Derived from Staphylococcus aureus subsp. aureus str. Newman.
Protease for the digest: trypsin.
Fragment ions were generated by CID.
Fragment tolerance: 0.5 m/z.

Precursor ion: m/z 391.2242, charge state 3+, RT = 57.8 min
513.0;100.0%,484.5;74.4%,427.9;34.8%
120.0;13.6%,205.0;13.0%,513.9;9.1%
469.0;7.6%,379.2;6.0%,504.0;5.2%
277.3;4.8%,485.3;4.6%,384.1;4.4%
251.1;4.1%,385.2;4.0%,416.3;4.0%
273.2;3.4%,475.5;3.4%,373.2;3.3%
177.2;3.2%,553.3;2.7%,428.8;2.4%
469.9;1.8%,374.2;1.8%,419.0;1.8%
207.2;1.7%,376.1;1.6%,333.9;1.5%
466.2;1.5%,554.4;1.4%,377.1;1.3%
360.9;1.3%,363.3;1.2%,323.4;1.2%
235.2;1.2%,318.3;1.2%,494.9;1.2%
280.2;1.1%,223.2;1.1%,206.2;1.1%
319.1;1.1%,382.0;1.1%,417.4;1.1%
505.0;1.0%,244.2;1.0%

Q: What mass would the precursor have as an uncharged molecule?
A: Mass (neutral) 1170.651 Da, computed as (m/z − 1.00728) × 3.

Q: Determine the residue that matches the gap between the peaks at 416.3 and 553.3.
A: Peak-to-peak difference 137.0; matches histidine (H), residue mass 137.1.

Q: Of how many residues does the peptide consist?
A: A total of 10 residues.

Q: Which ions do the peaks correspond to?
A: 416.3 [y3 +QLR] | 553.3 [y4 +H] | 277.3 [y4^2+] | 427.9 [y7^2+ +STL] | 484.5 [y8^2+ +L] | 513.0 [y9^2+ +G] | 205.0 [b2 +FG] | 177.2 [a2] | 120.0 [Imm-F] | 417.4 [y3 isotope]

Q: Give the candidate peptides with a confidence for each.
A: {"FGLSTLHQLR": "99%"}

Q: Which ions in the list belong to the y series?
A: y3, y4, y7, y8 and y9.

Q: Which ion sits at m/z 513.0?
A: The signal at m/z 513.0 corresponds to y9^2+, namely the last 9 residues (GLSTLHQLR), charge 2+.

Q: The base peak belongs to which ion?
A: m/z: 513.0 | Ion: y9^2+ | Description: the last 9 residues (GLSTLHQLR), charge 2+